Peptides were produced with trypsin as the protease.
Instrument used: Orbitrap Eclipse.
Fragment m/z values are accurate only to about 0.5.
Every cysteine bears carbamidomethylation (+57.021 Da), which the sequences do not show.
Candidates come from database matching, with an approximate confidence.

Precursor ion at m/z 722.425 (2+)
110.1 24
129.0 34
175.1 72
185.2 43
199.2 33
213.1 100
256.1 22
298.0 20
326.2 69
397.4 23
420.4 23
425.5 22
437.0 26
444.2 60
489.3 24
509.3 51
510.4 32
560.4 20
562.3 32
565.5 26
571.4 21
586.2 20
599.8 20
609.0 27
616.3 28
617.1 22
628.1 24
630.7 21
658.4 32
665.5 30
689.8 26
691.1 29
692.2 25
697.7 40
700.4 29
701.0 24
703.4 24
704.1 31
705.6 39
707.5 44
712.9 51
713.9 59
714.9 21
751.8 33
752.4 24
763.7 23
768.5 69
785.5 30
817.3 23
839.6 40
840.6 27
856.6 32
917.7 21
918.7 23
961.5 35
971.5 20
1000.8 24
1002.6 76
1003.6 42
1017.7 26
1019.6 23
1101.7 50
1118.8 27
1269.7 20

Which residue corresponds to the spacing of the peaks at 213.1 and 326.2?
The two peaks differ by 113.1; this matches leucine or isoleucine (L/I), residue mass 113.1.

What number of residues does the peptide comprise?
13 residues long.

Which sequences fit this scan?
VLIVYAGQRPATR 0.99

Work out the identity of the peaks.
y1: 175.1
a2: 185.2
b2: 213.1
b3: 326.2
a4: 397.4
y4: 444.2
a5: 560.4
y11²⁺: 616.3
y7: 785.5
y8: 856.6
y9: 1019.6
b12: 1269.7